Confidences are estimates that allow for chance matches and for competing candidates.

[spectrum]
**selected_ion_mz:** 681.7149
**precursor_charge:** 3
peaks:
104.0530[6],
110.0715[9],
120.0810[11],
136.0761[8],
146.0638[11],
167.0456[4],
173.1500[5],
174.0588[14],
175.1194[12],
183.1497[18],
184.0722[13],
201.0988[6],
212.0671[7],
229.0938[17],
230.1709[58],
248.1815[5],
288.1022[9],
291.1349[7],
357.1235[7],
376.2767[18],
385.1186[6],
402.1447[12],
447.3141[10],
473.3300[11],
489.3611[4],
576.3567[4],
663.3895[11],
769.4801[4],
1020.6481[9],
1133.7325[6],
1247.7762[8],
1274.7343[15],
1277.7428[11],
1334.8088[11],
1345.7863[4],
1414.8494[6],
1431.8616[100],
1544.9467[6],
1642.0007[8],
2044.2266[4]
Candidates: {"(+42.01)-MNNPIPSNLK(+229.16)SEAK(+229.16)": "near certain"}
Matched intensity: 67%; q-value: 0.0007; Protein: SH3 domain-containing YSC84-like protein 1 (SH3YL1, Q96HL8); Organism: Homo sapiens
What each peak is: y1 (376.2767), y2 (447.3141), y3 (576.3567), y4 (663.3895), y5 (1020.6481), y6 (1133.7325), y7 (1247.7762), y8 (1334.8088), y9 (1431.8616), y10 (1544.9467), y11 (1642.0007), b1 (174.0588), b2 (288.1022), b3 (402.1447), b3-NH3 (385.1186), a1 (146.0638), NN-CO internal (201.0988), NN internal (229.0938), PSNLK(+229.16) internal (769.4801), immonium M (104.0530), intact tag (230.1709)

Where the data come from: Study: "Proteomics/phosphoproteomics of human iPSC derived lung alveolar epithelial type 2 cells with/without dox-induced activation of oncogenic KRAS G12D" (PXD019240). The sample analysed here came from Homo sapiens. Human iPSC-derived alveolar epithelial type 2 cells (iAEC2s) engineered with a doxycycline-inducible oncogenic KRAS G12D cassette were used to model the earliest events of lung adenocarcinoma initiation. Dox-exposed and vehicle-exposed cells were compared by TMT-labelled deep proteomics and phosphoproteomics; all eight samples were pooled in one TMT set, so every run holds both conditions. The sample: strain: iPSC line with NKX2-1 GFP and SFTPC tdTomato reporters; material: iPSC-derived alveolar epithelial type 2 cells; genotype: doxycycline-inducible KRAS G12D in AAVS1; extract: whole proteome; tmt mix: doxycycline vs vehicle. The proteins were cleaved with trypsin. Instrument of acquisition: Q Exactive HF-X. Processing: isotope clusters collapsed and converted to charge 1; other peaks left as measured.